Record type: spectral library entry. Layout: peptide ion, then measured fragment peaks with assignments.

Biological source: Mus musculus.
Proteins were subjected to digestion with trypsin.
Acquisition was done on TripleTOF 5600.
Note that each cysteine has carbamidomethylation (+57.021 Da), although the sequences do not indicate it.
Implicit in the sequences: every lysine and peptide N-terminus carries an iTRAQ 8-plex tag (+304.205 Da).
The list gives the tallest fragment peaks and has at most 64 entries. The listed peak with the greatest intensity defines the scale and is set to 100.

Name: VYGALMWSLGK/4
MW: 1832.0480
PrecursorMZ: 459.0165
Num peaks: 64
130.064 65
136.074 58 imm Y
141.095 14
143.099 17
143.111 11
145.097 16
145.108 23
147.107 21
153.109 37
159.090 79 imm W
160.087 40
162.097 16
166.100 13
173.128 25
201.181 60
203.186 20
219.190 28
221.091 20 int. YG
242.152 12
256.265 26
290.151 17
292.129 21 int. YGA
302.116 7
304.223 7
305.215 36
311.164 10
315.168 12
317.195 25
330.142 13
352.124 7
373.161 15
376.285 24 a1
378.172 7
403.274 10
404.279 100 b1
405.182 9
418.288 10
451.316 27 y1
470.246 7
475.246 7
507.331 11
508.258 5
508.341 87 y2
567.349 30 b2
621.419 12 y3
622.446 7
624.363 43 b3
667.392 7
668.420 7
695.367 11
695.396 7
695.403 58 b4
695.425 11
703.326 3
708.451 17 y4
780.487 8 a5
808.471 41 b5
808.508 7
810.464 8
894.539 5 y5
939.513 10 b6
991.516 7
1065.569 8
1066.589 5
P(correct): 99%

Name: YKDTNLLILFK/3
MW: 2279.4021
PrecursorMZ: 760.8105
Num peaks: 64
110.072 63
136.075 22 imm Y
141.096 42
143.100 22
145.108 20
147.109 32
159.092 20
160.087 29
171.058 69
175.120 33
201.183 100
203.183 43
205.192 16
219.194 63
221.193 23
228.134 16
305.209 32
323.222 86
369.191 20
374.231 30
392.236 18
408.262 16
418.297 22
440.282 16 a1
451.316 51 y1
516.287 24
533.275 39
533.294 42
537.314 25
598.390 58 y2
615.851 37 b5^2
653.325 17
670.338 50
670.358 59
677.370 19
711.463 25 y3
783.416 31
783.439 23
785.479 16 b8^2
824.560 21 y4
835.465 16
843.494 17
843.535 22
914.587 27
942.575 17
942.586 27
943.466 67
944.444 22
944.489 16
1015.617 30 b3
1055.651 22
1056.536 31
1118.639 25
1169.718 70
1231.744 17
1282.787 21
1315.778 16
1339.818 25
1343.783 49 b6
1456.853 54 b7
1570.986 16
1683.050 19 b9
1985.022 27
2280.415 69 prec
P(correct): 99%

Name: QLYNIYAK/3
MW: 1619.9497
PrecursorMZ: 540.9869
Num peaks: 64
129.104 5
136.075 88 imm Y
139.086 5
141.092 11
141.101 4
143.102 14
145.099 10
145.109 12
147.109 13
153.107 7
157.096 4
158.082 7
160.086 45
162.094 58
163.109 4
171.057 7
200.138 6
201.182 42
203.183 18
205.189 6
207.110 4
215.122 5
219.192 27
221.191 11
223.202 5
249.157 7
255.083 7
278.111 11 int. YN
304.167 5
304.223 5
305.209 16 whole tag
317.163 4
317.194 6
322.232 5
346.176 6
388.250 4
391.197 7 int. LYN
405.265 7
405.280 6 a1
418.298 5
419.247 5
432.267 7
433.270 100 b1
440.277 6
451.316 65 y1
491.265 4
501.333 5
518.356 18 a2
522.350 31 y2
546.348 53 b2
548.365 6
580.351 5
654.366 9
681.422 9 a3
685.415 21 y3
709.407 15 b3
709.431 9
794.393 4
795.467 5
823.452 63 b4
823.493 4
919.484 6
936.528 7
936.555 7 b5
P(correct): 99%